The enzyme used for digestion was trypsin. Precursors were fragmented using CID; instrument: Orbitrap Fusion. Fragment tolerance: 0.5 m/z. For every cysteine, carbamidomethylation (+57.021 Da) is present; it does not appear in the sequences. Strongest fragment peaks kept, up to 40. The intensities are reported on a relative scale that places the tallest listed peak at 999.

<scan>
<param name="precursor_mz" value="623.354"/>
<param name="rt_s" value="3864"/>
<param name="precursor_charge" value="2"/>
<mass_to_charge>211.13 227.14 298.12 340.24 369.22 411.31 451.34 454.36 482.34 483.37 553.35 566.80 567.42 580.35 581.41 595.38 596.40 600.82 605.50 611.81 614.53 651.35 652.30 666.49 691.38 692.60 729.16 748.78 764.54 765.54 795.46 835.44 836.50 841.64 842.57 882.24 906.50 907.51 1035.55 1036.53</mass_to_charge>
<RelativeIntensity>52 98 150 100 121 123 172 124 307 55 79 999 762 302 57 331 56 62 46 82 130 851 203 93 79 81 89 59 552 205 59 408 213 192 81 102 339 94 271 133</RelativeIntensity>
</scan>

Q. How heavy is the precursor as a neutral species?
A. (m/z − 1.00728) × 2 = 1244.693 Da.

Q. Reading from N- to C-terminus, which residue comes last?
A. Residue: arginine (R).

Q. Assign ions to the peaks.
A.
451.34 → y3
580.35 → y4
651.35 → y5
764.54 → y6
835.44 → y7
906.50 → y8
1035.55 → y9
566.80 → y10 2+
211.13 → b2
340.24 → b3
411.31 → b4
482.34 → b5
595.38 → b6
666.49 → b7
795.46 → b8
614.53 → p-H2O 2+
483.37 → b5 isotope
581.41 → y4 isotope
596.40 → b6 isotope
652.30 → y5 isotope
765.54 → y6 isotope
836.50 → y7 isotope
907.51 → y8 isotope
1036.53 → y9 isotope

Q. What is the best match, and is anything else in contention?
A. LPEAAIAEYLR (0.99)

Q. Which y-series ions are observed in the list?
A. y3, y4, y5, y6, y7, y8, y9 and y10.

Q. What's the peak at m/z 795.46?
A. The peak at m/z 795.46 is assigned to b8, which represents the first 8 residues (LPEAAIAE), charge 1+.

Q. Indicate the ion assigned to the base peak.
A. m/z 566.80: y10 2+, the last 10 residues (PEAAIAEYLR), charge 2+.

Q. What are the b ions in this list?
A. b2, b3, b4, b5, b6, b7 and b8.